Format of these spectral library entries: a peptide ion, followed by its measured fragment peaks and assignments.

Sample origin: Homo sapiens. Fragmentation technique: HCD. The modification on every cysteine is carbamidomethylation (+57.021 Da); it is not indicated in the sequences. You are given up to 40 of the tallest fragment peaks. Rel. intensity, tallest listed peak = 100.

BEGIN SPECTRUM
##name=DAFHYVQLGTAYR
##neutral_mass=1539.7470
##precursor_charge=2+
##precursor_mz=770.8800
x=110.071 y=50 [Imm-H]
x=120.081 y=26 [Imm-F]
x=129.102 y=29
x=130.086 y=12
x=136.076 y=45 [Imm-Y]
x=147.113 y=25
x=175.119 y=18 [y1]
x=181.097 y=11
x=185.164 y=20
x=244.165 y=15
x=260.196 y=23
x=278.153 y=9
x=285.134 y=9 [FH internal]
x=288.203 y=10
x=301.128 y=15 [HY internal]
x=310.175 y=9
x=349.033 y=26
x=380.143 y=16
x=423.257 y=20
x=443.202 y=28 [a4]
x=471.199 y=52 [b4]
x=511.204 y=15
x=512.097 y=45
x=567.289 y=23 [y5]
x=604.314 y=50 [y10^2+]
x=606.266 y=13 [a5]
x=634.260 y=28 [b5]
x=680.372 y=24 [y6]
x=683.293 y=10
x=686.359 y=9
x=733.327 y=13 [b6]
x=754.332 y=21
x=799.357 y=9
x=808.427 y=46 [y7]
x=861.386 y=10 [b7]
x=867.412 y=17
x=907.499 y=92 [y8]
x=1053.528 y=11 [y9-17]
x=1070.560 y=100 [y9]
x=1207.619 y=23 [y10]
END SPECTRUM
Certainty: 0.99

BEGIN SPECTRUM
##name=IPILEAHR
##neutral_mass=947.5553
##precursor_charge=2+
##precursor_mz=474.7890
x=110.073 y=4 [Imm-H]
x=120.083 y=8
x=127.607 y=3
x=129.104 y=6
x=136.078 y=5
x=149.026 y=9
x=150.150 y=3
x=152.981 y=3
x=175.121 y=20 [y1]
x=183.152 y=54 [a2]
x=185.167 y=17
x=205.460 y=3
x=211.147 y=45 [b2]
x=213.163 y=21
x=234.142 y=4
x=234.197 y=4
x=241.992 y=7
x=265.008 y=27
x=272.175 y=4
x=294.113 y=4
x=307.360 y=4
x=324.232 y=17 [b3]
x=326.830 y=4
x=368.755 y=5
x=383.222 y=20 [y3]
x=385.260 y=6
x=403.540 y=4
x=418.246 y=6 [y7^2+]
x=455.014 y=5
x=464.962 y=30
x=465.954 y=5
x=488.027 y=5
x=512.264 y=28 [y4]
x=625.351 y=100 [y5]
x=738.438 y=47 [y6]
x=835.489 y=54 [y7]
END SPECTRUM
Certainty: 0.99

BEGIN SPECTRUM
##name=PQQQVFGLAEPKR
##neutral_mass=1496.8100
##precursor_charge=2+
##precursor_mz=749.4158
x=115.087 y=15
x=129.103 y=6
x=175.120 y=36 [y1]
x=198.125 y=7 [a2]
x=226.120 y=59 [b2]
x=226.156 y=6 [PK internal]
x=239.115 y=6
x=240.099 y=12
x=255.150 y=5
x=257.126 y=15 [QQ internal]
x=294.954 y=5
x=304.164 y=19
x=337.155 y=4 [b3-17]
x=339.168 y=4
x=354.178 y=35 [b3]
x=368.157 y=7
x=371.203 y=5
x=400.270 y=58 [y3]
x=482.236 y=25 [b4]
x=529.315 y=5 [y4]
x=564.278 y=4 [b5-17]
x=581.308 y=7 [b5]
x=600.348 y=28 [y5]
x=619.830 y=4
x=628.346 y=5 [y11-17^2+]
x=692.383 y=7 [y12-17^2+]
x=713.431 y=6 [y6]
x=731.898 y=15
x=770.456 y=53 [y7]
x=771.450 y=7
x=917.525 y=100 [y8]
x=1016.597 y=37 [y9]
x=1045.578 y=5
x=1127.631 y=5 [y10-17]
x=1144.646 y=25 [y10]
x=1145.664 y=7
x=1194.187 y=4
x=1254.717 y=4 [y11-18]
x=1255.681 y=17 [y11-17]
x=1272.711 y=45 [y11]
END SPECTRUM
Certainty: 0.99

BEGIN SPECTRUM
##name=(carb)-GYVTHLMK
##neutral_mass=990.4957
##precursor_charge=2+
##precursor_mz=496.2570
x=129.102 y=8 [y1-18]
x=130.086 y=13 [y1-17]
x=136.076 y=100 [Imm-Y]
x=147.113 y=16 [y1]
x=175.119 y=6
x=193.097 y=30
x=215.139 y=3
x=221.092 y=8
x=223.155 y=5 [HL-28 internal]
x=235.144 y=8
x=236.103 y=3 [a2]
x=239.114 y=22 [TH internal]
x=251.150 y=11 [HL internal]
x=264.098 y=18 [b2]
x=278.154 y=12 [y2]
x=315.176 y=3 [y5^2+]
x=320.173 y=4 [VTH-18 internal]
x=338.183 y=22 [VTH internal]
x=352.198 y=33 [THL internal]
x=363.167 y=3 [b3]
x=364.181 y=4
x=364.710 y=5 [y6^2+]
x=380.193 y=5
x=382.192 y=3 [HLM internal]
x=391.238 y=18 [y3]
x=423.271 y=4
x=451.266 y=17 [VTHL internal]
x=464.213 y=3 [b4]
x=483.238 y=7 [THLM internal]
x=501.247 y=4 [YVTH internal]
x=528.296 y=15 [y4]
x=582.307 y=4
x=583.263 y=4 [b5-18]
x=601.273 y=6 [b5]
x=611.335 y=3 [y5-18]
x=629.344 y=39 [y5]
x=671.351 y=3
x=714.358 y=3 [b6]
x=728.413 y=27 [y6]
x=762.425 y=3
END SPECTRUM
Certainty: 0.99